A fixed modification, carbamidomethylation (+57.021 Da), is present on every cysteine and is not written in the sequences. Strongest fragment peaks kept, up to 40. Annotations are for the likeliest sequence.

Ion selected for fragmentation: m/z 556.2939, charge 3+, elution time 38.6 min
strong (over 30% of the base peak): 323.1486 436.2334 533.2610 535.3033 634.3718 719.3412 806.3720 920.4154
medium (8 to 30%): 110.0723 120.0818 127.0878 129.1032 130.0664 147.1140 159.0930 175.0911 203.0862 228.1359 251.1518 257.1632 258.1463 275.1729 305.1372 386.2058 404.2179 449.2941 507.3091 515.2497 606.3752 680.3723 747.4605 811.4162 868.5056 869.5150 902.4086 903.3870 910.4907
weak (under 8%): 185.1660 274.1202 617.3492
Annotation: H immonium = 110.0723, y1-H2O = 129.1032, y1 = 147.1140, W immonium = 159.0930, internal IN = 228.1359, internal HL = 251.1518, y2-H2O = 257.1632, y2-NH3 = 258.1463, internal SW = 274.1202, y2 = 275.1729, b3-H2O = 305.1372, b3 = 323.1486, y3-H2O = 386.2058, y3 = 404.2179, b4 = 436.2334, a5 = 507.3091, y4-H2O = 515.2497, y4 = 533.2610, b5 = 535.3033, a6 = 606.3752, b6-NH3 = 617.3492, b6 = 634.3718, y5 = 719.3412, b7 = 747.4605, y6 = 806.3720, y7-H2O = 902.4086, y7-NH3 = 903.3870, y7 = 920.4154
Candidates:
- NAHLVVINSWEEQK (confidence 0.99)
Modified residues: none
Chemical formula: C74H115N21O23
Order not shown by the fragments: N1-H3

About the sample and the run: Source organism: Homo sapiens. These are HCD spectra.